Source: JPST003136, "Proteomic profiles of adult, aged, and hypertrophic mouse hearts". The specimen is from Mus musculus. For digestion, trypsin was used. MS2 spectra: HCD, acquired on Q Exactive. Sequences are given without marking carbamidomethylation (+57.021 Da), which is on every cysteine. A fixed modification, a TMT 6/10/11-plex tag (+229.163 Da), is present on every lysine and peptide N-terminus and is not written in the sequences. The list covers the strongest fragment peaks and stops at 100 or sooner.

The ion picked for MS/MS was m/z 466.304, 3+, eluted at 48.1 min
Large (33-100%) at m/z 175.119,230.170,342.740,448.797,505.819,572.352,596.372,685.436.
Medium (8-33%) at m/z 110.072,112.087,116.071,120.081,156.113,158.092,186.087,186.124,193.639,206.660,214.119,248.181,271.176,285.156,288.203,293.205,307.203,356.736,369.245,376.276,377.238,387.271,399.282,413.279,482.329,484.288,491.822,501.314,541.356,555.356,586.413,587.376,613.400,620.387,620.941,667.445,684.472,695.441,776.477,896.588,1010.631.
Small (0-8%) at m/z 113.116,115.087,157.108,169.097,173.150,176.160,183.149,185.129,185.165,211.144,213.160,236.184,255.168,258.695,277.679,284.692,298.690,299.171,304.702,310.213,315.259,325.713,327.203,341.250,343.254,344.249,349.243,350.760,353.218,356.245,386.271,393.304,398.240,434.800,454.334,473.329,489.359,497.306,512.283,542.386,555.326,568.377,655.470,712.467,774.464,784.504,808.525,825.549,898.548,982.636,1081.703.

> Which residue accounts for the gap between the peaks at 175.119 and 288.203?
Observed difference: 113.084. Matching residue: leucine or isoleucine (L/I). Residue mass: 113.084.

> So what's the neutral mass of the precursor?
1395.890 Da = 3 × (m/z − 1.00728).

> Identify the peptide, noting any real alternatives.
RLNVLANVIR 99%

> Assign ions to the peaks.
175.119 -> y1, 288.203 -> y2, 387.271 -> y3, 501.314 -> y4, 572.352 -> y5, 685.436 -> y6, 784.504 -> y7, 898.548 -> y8, 386.271 -> b1, 193.639 -> b1^2, 613.400 -> b3, 307.203 -> b3^2, 712.467 -> b4, 356.736 -> b4^2, 825.549 -> b5, 413.279 -> b5^2, 896.588 -> b6, 448.797 -> b6^2, 1010.631 -> b7, 505.819 -> b7^2, 555.356 -> b8^2, 157.108 -> y1-18, 158.092 -> y1-17, 271.176 -> y2-17, 484.288 -> y4-17, 555.326 -> y5-17, 482.329 -> b2-17, 596.372 -> b3-17, 298.690 -> b3-17^2, 695.441 -> b4-17, 808.525 -> b5-17, 497.306 -> b7-17^2, 684.472 -> a4, 982.636 -> a7, 185.129 -> internal-LA, 185.165 -> internal-VL-28, 186.087 -> internal-AN, 186.124 -> internal-NV-28, 213.160 -> internal-VL, 214.119 -> internal-NV, 285.156 -> internal-ANV, 299.171 -> internal-LAN, 327.203 -> internal-LNV, 398.240 -> internal-NVLA, 112.087 -> immonium R-17, 230.170 -> whole tag

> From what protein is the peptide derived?
2-oxoglutarate dehydrogenase complex component E1 (Ogdh, Q60597), residues 314 to 323 (shared; other genes: 1).

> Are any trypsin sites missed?
1 (after R1).

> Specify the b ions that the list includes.
b1, b3, b4, b5, b6, b7 and b8.

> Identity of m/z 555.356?
m/z: 555.356 | Ion: b8^2 | Description: the first 8 residues (RLNVLANV), charge 2+